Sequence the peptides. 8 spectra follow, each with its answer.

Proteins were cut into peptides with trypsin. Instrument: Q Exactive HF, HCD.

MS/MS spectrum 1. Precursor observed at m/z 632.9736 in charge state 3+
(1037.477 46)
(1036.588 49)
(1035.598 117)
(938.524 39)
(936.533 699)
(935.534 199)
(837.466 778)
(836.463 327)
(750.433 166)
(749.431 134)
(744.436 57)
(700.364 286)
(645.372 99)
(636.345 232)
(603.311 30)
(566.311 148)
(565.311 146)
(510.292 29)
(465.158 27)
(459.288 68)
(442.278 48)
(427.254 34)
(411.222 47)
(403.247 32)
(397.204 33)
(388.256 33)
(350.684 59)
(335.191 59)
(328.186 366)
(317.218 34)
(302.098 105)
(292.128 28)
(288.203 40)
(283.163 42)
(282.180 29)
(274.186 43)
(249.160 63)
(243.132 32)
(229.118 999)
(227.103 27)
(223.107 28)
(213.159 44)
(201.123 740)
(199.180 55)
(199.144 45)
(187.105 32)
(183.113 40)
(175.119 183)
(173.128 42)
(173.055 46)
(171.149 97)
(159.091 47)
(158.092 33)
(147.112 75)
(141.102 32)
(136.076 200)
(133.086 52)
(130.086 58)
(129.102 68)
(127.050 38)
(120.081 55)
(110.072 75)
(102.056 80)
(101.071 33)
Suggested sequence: DGEYIEADLM(ox)VWAAGIK
Certainty: 90%
Fragment matches:
(1037.477 46) [unknown]
(1036.588 49) [unknown]
(1035.598 117) [unknown]
(938.524 39) [unknown]
(936.533 699) [unknown]
(935.534 199) [unknown]
(837.466 778) [unknown]
(836.463 327) [unknown]
(750.433 166) [unknown]
(749.431 134) [unknown]
(744.436 57) [y7+]
(700.364 286) [unknown]
(645.372 99) [y6+]
(636.345 232) [unknown]
(603.311 30) [unknown]
(566.311 148) [unknown]
(565.311 146) [unknown]
(510.292 29) [unknown]
(465.158 27) [b4+]
(459.288 68) [y5+]
(442.278 48) [unknown]
(427.254 34) [unknown]
(411.222 47) [unknown]
(403.247 32) [unknown]
(397.204 33) [unknown]
(388.256 33) [y4+]
(350.684 59) [unknown]
(335.191 59) [unknown]
(328.186 366) [unknown]
(317.218 34) [y3+]
(302.098 105) [b3+]
(292.128 28) [unknown]
(288.203 40) [unknown]
(283.163 42) [unknown]
(282.180 29) [unknown]
(274.186 43) [unknown]
(249.160 63) [unknown]
(243.132 32) [unknown]
(229.118 999) [unknown]
(227.103 27) [unknown]
(223.107 28) [unknown]
(213.159 44) [unknown]
(201.123 740) [unknown]
(199.180 55) [unknown]
(199.144 45) [unknown]
(187.105 32) [unknown]
(183.113 40) [unknown]
(175.119 183) [unknown]
(173.128 42) [unknown]
(173.055 46) [b2+]
(171.149 97) [unknown]
(159.091 47) [immonium W]
(158.092 33) [unknown]
(147.112 75) [y1+]
(141.102 32) [unknown]
(136.076 200) [immonium Y]
(133.086 52) [unknown]
(130.086 58) [y1-NH3+]
(129.102 68) [y1-H2O+]
(127.050 38) [unknown]
(120.081 55) [unknown]
(110.072 75) [unknown]
(102.056 80) [immonium E]
(101.071 33) [unknown]

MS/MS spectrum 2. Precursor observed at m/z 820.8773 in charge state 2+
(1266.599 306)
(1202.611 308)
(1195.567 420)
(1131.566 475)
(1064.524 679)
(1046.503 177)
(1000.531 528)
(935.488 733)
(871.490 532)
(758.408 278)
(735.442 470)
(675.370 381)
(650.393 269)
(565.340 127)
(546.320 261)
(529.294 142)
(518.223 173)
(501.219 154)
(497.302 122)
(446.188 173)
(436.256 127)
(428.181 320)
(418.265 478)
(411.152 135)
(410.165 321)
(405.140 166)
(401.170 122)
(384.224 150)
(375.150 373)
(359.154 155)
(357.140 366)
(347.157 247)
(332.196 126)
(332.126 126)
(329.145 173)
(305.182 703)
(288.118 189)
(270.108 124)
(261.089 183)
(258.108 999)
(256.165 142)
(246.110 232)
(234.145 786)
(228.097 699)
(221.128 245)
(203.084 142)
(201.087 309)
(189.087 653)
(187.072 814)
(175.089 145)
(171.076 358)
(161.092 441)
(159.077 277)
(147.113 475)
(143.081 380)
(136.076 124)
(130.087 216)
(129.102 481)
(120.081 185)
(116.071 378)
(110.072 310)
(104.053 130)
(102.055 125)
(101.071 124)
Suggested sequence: STGEAMELM(ox)EQLASK
Certainty: 99%
Fragment matches:
(1266.599 306) [y11+]
(1202.611 308) [y11-CH4SO+]
(1195.567 420) [y10+]
(1131.566 475) [y10-CH4SO+]
(1064.524 679) [y9+]
(1046.503 177) [y9-H2O+]
(1000.531 528) [y9-CH4SO+]
(935.488 733) [y8+]
(871.490 532) [y8-CH4SO+]
(758.408 278) [y7-CH4SO+]
(735.442 470) [unknown]
(675.370 381) [y6+]
(650.393 269) [unknown]
(565.340 127) [unknown]
(546.320 261) [y5+]
(529.294 142) [y5-NH3+]
(518.223 173) [unknown]
(501.219 154) [unknown]
(497.302 122) [unknown]
(446.188 173) [b5+]
(436.256 127) [unknown]
(428.181 320) [b5-H2O+]
(418.265 478) [y4+]
(411.152 135) [unknown]
(410.165 321) [unknown]
(405.140 166) [unknown]
(401.170 122) [unknown]
(384.224 150) [unknown]
(375.150 373) [b4+]
(359.154 155) [int TGEA]
(357.140 366) [b4-H2O+]
(347.157 247) [a4+]
(332.196 126) [unknown]
(332.126 126) [int EAM]
(329.145 173) [unknown]
(305.182 703) [y3+]
(288.118 189) [int TGE]
(270.108 124) [int TGE-H2O]
(261.089 183) [int ME]
(258.108 999) [int EQ]
(256.165 142) [unknown]
(246.110 232) [b3+]
(234.145 786) [y2+]
(228.097 699) [b3-H2O+]
(221.128 245) [unknown]
(203.084 142) [int AM]
(201.087 309) [int EA]
(189.087 653) [b2+]
(187.072 814) [int GE]
(175.089 145) [int AM-CO]
(171.076 358) [b2-H2O+]
(161.092 441) [a2+]
(159.077 277) [int TG]
(147.113 475) [y1+]
(143.081 380) [unknown]
(136.076 124) [unknown]
(130.087 216) [y1-NH3+]
(129.102 481) [y1-H2O+]
(120.081 185) [unknown]
(116.071 378) [unknown]
(110.072 310) [unknown]
(104.053 130) [immonium M]
(102.055 125) [immonium E]
(101.071 124) [immonium Q]

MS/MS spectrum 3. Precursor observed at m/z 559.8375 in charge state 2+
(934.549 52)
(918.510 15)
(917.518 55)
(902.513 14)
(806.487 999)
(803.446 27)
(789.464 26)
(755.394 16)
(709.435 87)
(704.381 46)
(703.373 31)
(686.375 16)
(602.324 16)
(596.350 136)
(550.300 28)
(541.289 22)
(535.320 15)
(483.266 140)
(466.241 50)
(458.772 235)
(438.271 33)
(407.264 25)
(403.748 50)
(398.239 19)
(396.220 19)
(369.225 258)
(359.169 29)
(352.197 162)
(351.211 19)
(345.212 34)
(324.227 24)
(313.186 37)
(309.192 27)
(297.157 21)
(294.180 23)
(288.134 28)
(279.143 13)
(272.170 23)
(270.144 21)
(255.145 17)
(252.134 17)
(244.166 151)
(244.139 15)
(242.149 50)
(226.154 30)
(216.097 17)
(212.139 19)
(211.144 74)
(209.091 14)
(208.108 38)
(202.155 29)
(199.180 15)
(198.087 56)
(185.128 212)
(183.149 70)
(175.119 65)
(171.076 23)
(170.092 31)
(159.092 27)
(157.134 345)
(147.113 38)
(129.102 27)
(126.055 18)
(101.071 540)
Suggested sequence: ALQPLLNPPR
Certainty: 99%
Fragment matches:
(934.549 52) [y8+]
(918.510 15) [unknown]
(917.518 55) [y8-NH3+]
(902.513 14) [unknown]
(806.487 999) [y7+]
(803.446 27) [unknown]
(789.464 26) [y7-NH3+]
(755.394 16) [unknown]
(709.435 87) [y6+]
(704.381 46) [unknown]
(703.373 31) [unknown]
(686.375 16) [unknown]
(602.324 16) [unknown]
(596.350 136) [y5+]
(550.300 28) [unknown]
(541.289 22) [unknown]
(535.320 15) [int PLLNP]
(483.266 140) [y4+]
(466.241 50) [y4-NH3+]
(458.772 235) [unknown]
(438.271 33) [int PLLN]
(407.264 25) [unknown]
(403.748 50) [y7++]
(398.239 19) [unknown]
(396.220 19) [unknown]
(369.225 258) [y3+]
(359.169 29) [unknown]
(352.197 162) [y3-NH3+]
(351.211 19) [y3-H2O+]
(345.212 34) [unknown]
(324.227 24) [int PLL]
(313.186 37) [b3+]
(309.192 27) [unknown]
(297.157 21) [unknown]
(294.180 23) [unknown]
(288.134 28) [unknown]
(279.143 13) [unknown]
(272.170 23) [y2+]
(270.144 21) [unknown]
(255.145 17) [y2-NH3+]
(252.134 17) [unknown]
(244.166 151) [unknown]
(244.139 15) [unknown]
(242.149 50) [int LQ]
(226.154 30) [unknown]
(216.097 17) [unknown]
(212.139 19) [unknown]
(211.144 74) [int PL]
(209.091 14) [unknown]
(208.108 38) [unknown]
(202.155 29) [unknown]
(199.180 15) [unknown]
(198.087 56) [unknown]
(185.128 212) [b2+]
(183.149 70) [int PL-CO]
(175.119 65) [y1+]
(171.076 23) [unknown]
(170.092 31) [unknown]
(159.092 27) [unknown]
(157.134 345) [a2+]
(147.113 38) [unknown]
(129.102 27) [unknown]
(126.055 18) [unknown]
(101.071 540) [immonium Q]

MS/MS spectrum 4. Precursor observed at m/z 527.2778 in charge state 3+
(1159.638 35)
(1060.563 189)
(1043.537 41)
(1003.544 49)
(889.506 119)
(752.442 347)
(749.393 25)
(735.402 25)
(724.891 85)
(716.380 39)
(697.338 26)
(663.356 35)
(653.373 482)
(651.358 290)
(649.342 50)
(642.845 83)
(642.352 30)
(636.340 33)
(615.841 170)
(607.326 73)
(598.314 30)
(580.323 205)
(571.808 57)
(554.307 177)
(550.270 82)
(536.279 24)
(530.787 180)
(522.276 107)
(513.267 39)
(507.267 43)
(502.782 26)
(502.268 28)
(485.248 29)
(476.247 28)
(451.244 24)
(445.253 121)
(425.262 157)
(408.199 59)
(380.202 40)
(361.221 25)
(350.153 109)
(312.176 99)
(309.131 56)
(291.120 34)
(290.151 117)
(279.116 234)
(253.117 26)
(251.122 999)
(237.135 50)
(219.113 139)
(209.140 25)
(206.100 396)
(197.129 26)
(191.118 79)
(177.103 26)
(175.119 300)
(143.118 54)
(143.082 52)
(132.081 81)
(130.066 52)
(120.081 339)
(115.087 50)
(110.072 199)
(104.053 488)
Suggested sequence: MFAAVGNHVVELHR
Certainty: 99%
Fragment matches:
(1159.638 35) [y10+]
(1060.563 189) [y9+]
(1043.537 41) [y9-NH3+]
(1003.544 49) [y8+]
(889.506 119) [y7+]
(752.442 347) [y6+]
(749.393 25) [unknown]
(735.402 25) [unknown]
(724.891 85) [y13++]
(716.380 39) [y13-NH3++]
(697.338 26) [unknown]
(663.356 35) [unknown]
(653.373 482) [y5+]
(651.358 290) [y12++]
(649.342 50) [unknown]
(642.845 83) [y12-NH3++]
(642.352 30) [y12-H2O++]
(636.340 33) [y5-NH3+]
(615.841 170) [y11++]
(607.326 73) [y11-NH3++]
(598.314 30) [unknown]
(580.323 205) [y10++]
(571.808 57) [y10-NH3++]
(554.307 177) [y4+]
(550.270 82) [unknown]
(536.279 24) [unknown]
(530.787 180) [y9++]
(522.276 107) [y9-NH3++]
(513.267 39) [unknown]
(507.267 43) [unknown]
(502.782 26) [unknown]
(502.268 28) [y8++]
(485.248 29) [unknown]
(476.247 28) [unknown]
(451.244 24) [unknown]
(445.253 121) [y7++]
(425.262 157) [y3+]
(408.199 59) [int VGNH]
(380.202 40) [unknown]
(361.221 25) [unknown]
(350.153 109) [b3+]
(312.176 99) [y2+]
(309.131 56) [int GNH]
(291.120 34) [unknown]
(290.151 117) [int FAA]
(279.116 234) [b2+]
(253.117 26) [unknown]
(251.122 999) [a2+]
(237.135 50) [int HV]
(219.113 139) [int FA]
(209.140 25) [int HV-CO]
(206.100 396) [unknown]
(197.129 26) [unknown]
(191.118 79) [int FA-CO]
(177.103 26) [unknown]
(175.119 300) [y1+]
(143.118 54) [unknown]
(143.082 52) [int AA]
(132.081 81) [unknown]
(130.066 52) [unknown]
(120.081 339) [immonium F]
(115.087 50) [int AA-CO]
(110.072 199) [immonium H]
(104.053 488) [immonium M]

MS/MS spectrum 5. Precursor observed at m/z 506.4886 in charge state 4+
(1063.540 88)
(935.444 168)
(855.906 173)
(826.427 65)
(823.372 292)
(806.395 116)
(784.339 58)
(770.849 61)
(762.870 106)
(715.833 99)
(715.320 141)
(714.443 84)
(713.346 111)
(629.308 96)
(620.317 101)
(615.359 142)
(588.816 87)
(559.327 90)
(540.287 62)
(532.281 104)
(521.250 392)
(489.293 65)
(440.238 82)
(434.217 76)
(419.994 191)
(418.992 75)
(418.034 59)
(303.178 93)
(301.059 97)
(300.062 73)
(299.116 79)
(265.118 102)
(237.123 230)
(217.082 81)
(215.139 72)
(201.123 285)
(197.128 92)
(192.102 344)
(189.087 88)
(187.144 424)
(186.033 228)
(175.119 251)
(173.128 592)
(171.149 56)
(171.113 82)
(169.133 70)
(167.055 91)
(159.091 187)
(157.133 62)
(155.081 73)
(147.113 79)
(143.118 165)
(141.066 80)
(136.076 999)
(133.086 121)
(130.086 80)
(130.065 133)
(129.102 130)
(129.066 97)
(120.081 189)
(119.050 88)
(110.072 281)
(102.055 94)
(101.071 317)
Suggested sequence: YTISEGDGHKEWVSC(cam)VR
Certainty: 99%
Fragment matches:
(1063.540 88) [y8+]
(935.444 168) [y7+]
(855.906 173) [unknown]
(826.427 65) [unknown]
(823.372 292) [y14++]
(806.395 116) [y6+]
(784.339 58) [unknown]
(770.849 61) [y13-H2O++]
(762.870 106) [unknown]
(715.833 99) [unknown]
(715.320 141) [unknown]
(714.443 84) [unknown]
(713.346 111) [unknown]
(629.308 96) [y10++]
(620.317 101) [y5+]
(615.359 142) [unknown]
(588.816 87) [unknown]
(559.327 90) [unknown]
(540.287 62) [unknown]
(532.281 104) [unknown]
(521.250 392) [y4+]
(489.293 65) [unknown]
(440.238 82) [unknown]
(434.217 76) [y3+]
(419.994 191) [unknown]
(418.992 75) [unknown]
(418.034 59) [unknown]
(303.178 93) [unknown]
(301.059 97) [unknown]
(300.062 73) [unknown]
(299.116 79) [unknown]
(265.118 102) [b2+]
(237.123 230) [a2+]
(217.082 81) [unknown]
(215.139 72) [unknown]
(201.123 285) [unknown]
(197.128 92) [unknown]
(192.102 344) [unknown]
(189.087 88) [unknown]
(187.144 424) [unknown]
(186.033 228) [unknown]
(175.119 251) [y1+]
(173.128 592) [unknown]
(171.149 56) [unknown]
(171.113 82) [unknown]
(169.133 70) [unknown]
(167.055 91) [unknown]
(159.091 187) [immonium W]
(157.133 62) [unknown]
(155.081 73) [unknown]
(147.113 79) [unknown]
(143.118 165) [unknown]
(141.066 80) [unknown]
(136.076 999) [immonium Y]
(133.086 121) [unknown]
(130.086 80) [unknown]
(130.065 133) [unknown]
(129.102 130) [unknown]
(129.066 97) [unknown]
(120.081 189) [unknown]
(119.050 88) [unknown]
(110.072 281) [immonium H]
(102.055 94) [immonium E]
(101.071 317) [unknown]

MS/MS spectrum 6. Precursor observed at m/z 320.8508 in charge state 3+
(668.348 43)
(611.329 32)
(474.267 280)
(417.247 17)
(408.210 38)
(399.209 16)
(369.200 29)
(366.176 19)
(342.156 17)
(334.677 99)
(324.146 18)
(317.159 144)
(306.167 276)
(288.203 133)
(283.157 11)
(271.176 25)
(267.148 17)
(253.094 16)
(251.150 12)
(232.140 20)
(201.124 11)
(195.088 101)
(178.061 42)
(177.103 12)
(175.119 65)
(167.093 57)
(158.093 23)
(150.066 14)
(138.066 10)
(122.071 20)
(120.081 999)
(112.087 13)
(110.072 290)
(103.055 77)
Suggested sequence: HLLDLGHR
Certainty: 90%
Fragment matches:
(668.348 43) [unknown]
(611.329 32) [unknown]
(474.267 280) [unknown]
(417.247 17) [unknown]
(408.210 38) [unknown]
(399.209 16) [unknown]
(369.200 29) [y3+]
(366.176 19) [unknown]
(342.156 17) [unknown]
(334.677 99) [unknown]
(324.146 18) [unknown]
(317.159 144) [unknown]
(306.167 276) [unknown]
(288.203 133) [unknown]
(283.157 11) [unknown]
(271.176 25) [unknown]
(267.148 17) [unknown]
(253.094 16) [unknown]
(251.150 12) [b2+]
(232.140 20) [unknown]
(201.124 11) [unknown]
(195.088 101) [unknown]
(178.061 42) [unknown]
(177.103 12) [unknown]
(175.119 65) [y1+]
(167.093 57) [unknown]
(158.093 23) [y1-NH3+]
(150.066 14) [unknown]
(138.066 10) [unknown]
(122.071 20) [unknown]
(120.081 999) [unknown]
(112.087 13) [immonium R-NH3]
(110.072 290) [immonium H]
(103.055 77) [unknown]

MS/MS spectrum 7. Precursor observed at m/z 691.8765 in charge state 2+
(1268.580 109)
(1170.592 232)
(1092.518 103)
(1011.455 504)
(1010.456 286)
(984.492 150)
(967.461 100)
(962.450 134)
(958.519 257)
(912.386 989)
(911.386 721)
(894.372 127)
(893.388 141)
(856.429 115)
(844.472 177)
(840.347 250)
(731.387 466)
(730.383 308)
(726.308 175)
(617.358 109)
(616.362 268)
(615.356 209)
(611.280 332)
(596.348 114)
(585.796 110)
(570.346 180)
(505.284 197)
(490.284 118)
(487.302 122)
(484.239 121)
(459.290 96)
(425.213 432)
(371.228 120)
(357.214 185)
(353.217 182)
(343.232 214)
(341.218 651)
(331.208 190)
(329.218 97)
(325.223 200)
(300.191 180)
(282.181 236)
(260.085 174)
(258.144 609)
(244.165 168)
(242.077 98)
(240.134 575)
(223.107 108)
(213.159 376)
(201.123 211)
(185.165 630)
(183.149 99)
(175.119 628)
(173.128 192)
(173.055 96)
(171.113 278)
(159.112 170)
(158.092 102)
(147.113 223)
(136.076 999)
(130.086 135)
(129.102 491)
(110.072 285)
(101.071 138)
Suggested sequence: VISVQEMHAQIK
Certainty: 99%
Fragment matches:
(1268.580 109) [unknown]
(1170.592 232) [y10+]
(1092.518 103) [unknown]
(1011.455 504) [unknown]
(1010.456 286) [unknown]
(984.492 150) [y8+]
(967.461 100) [y8-NH3+]
(962.450 134) [unknown]
(958.519 257) [unknown]
(912.386 989) [unknown]
(911.386 721) [unknown]
(894.372 127) [unknown]
(893.388 141) [unknown]
(856.429 115) [y7+]
(844.472 177) [unknown]
(840.347 250) [unknown]
(731.387 466) [unknown]
(730.383 308) [unknown]
(726.308 175) [unknown]
(617.358 109) [unknown]
(616.362 268) [unknown]
(615.356 209) [unknown]
(611.280 332) [unknown]
(596.348 114) [y5+]
(585.796 110) [y10++]
(570.346 180) [unknown]
(505.284 197) [unknown]
(490.284 118) [unknown]
(487.302 122) [unknown]
(484.239 121) [y8-NH3++]
(459.290 96) [y4+]
(425.213 432) [unknown]
(371.228 120) [y3-NH3+]
(357.214 185) [unknown]
(353.217 182) [unknown]
(343.232 214) [unknown]
(341.218 651) [unknown]
(331.208 190) [unknown]
(329.218 97) [unknown]
(325.223 200) [unknown]
(300.191 180) [b3+]
(282.181 236) [b3-H2O+]
(260.085 174) [unknown]
(258.144 609) [unknown]
(244.165 168) [unknown]
(242.077 98) [unknown]
(240.134 575) [unknown]
(223.107 108) [unknown]
(213.159 376) [b2+]
(201.123 211) [unknown]
(185.165 630) [a2+]
(183.149 99) [unknown]
(175.119 628) [unknown]
(173.128 192) [unknown]
(173.055 96) [unknown]
(171.113 278) [unknown]
(159.112 170) [unknown]
(158.092 102) [unknown]
(147.113 223) [y1+]
(136.076 999) [unknown]
(130.086 135) [y1-NH3+]
(129.102 491) [y1-H2O+]
(110.072 285) [immonium H]
(101.071 138) [immonium Q]

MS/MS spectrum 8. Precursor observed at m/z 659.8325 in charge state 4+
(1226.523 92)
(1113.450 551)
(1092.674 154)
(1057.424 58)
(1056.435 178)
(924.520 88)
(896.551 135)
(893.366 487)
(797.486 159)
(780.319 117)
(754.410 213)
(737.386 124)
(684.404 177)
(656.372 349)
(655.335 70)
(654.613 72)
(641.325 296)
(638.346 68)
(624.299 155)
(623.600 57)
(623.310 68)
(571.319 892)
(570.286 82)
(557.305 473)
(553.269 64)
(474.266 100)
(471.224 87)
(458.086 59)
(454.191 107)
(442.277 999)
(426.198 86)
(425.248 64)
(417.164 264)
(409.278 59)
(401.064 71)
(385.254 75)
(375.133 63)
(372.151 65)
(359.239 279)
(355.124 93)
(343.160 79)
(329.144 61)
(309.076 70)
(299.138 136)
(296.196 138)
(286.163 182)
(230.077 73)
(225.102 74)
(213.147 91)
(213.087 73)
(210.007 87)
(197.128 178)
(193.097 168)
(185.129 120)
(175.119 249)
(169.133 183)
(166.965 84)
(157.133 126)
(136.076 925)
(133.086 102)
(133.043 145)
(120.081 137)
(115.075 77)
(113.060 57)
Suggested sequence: ALEDM(ox)GFYC(cam)VDNLPVVLLPDLAR
Certainty: 90%
Fragment matches:
(1226.523 92) [unknown]
(1113.450 551) [unknown]
(1092.674 154) [y10+]
(1057.424 58) [unknown]
(1056.435 178) [unknown]
(924.520 88) [unknown]
(896.551 135) [y8+]
(893.366 487) [unknown]
(797.486 159) [y7+]
(780.319 117) [b7+]
(754.410 213) [unknown]
(737.386 124) [unknown]
(684.404 177) [y6+]
(656.372 349) [unknown]
(655.335 70) [precursor-H2O++++]
(654.613 72) [unknown]
(641.325 296) [unknown]
(638.346 68) [unknown]
(624.299 155) [unknown]
(623.600 57) [unknown]
(623.310 68) [unknown]
(571.319 892) [y5+]
(570.286 82) [unknown]
(557.305 473) [unknown]
(553.269 64) [unknown]
(474.266 100) [y4+]
(471.224 87) [unknown]
(458.086 59) [unknown]
(454.191 107) [unknown]
(442.277 999) [unknown]
(426.198 86) [unknown]
(425.248 64) [unknown]
(417.164 264) [unknown]
(409.278 59) [int LPVV]
(401.064 71) [unknown]
(385.254 75) [unknown]
(375.133 63) [int C(cam)VD]
(372.151 65) [unknown]
(359.239 279) [y3+]
(355.124 93) [unknown]
(343.160 79) [int DNL]
(329.144 61) [int VDN]
(309.076 70) [unknown]
(299.138 136) [unknown]
(296.196 138) [int PVV]
(286.163 182) [y5++]
(230.077 73) [unknown]
(225.102 74) [unknown]
(213.147 91) [unknown]
(213.087 73) [unknown]
(210.007 87) [unknown]
(197.128 178) [unknown]
(193.097 168) [unknown]
(185.129 120) [b2+]
(175.119 249) [y1+]
(169.133 183) [unknown]
(166.965 84) [unknown]
(157.133 126) [a2+]
(136.076 925) [immonium Y]
(133.086 102) [unknown]
(133.043 145) [immonium C(cam)]
(120.081 137) [immonium F]
(115.075 77) [unknown]
(113.060 57) [unknown]